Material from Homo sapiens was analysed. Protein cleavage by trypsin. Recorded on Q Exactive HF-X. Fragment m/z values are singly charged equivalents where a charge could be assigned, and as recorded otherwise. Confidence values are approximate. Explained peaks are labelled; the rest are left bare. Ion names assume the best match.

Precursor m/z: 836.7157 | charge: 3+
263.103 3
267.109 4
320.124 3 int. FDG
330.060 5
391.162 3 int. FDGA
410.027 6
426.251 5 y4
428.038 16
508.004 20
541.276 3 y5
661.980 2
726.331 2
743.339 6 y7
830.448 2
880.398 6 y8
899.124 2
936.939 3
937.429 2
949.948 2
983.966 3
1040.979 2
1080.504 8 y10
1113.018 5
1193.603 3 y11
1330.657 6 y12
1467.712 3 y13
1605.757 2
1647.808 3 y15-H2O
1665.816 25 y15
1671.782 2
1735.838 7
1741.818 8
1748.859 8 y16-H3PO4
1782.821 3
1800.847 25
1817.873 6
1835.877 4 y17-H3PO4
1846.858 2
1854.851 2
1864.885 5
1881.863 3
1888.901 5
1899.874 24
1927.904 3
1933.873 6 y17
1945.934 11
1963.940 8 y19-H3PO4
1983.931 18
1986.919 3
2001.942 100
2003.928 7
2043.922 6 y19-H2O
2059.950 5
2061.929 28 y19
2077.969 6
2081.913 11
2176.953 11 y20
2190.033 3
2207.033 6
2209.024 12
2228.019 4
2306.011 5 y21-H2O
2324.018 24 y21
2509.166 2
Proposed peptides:
1. AIFDGAST(ph)PTHHLSLHSDDSSTK(+4), probability 0.90
2. AIFDGAS(ph)TPTHHLSLHSDDSSTK(+4), probability 0.10
Elemental formula: C103H155[2H]4N30O41P | Explained intensity: 33% | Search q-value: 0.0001 | Species: Homo sapiens | Neutral mass: 2507.125 Da | Residues whose order the peaks leave open: A1-I2, G5-A6, S7-T8, P9-T10, S14-L15, S17-D18, S20-K23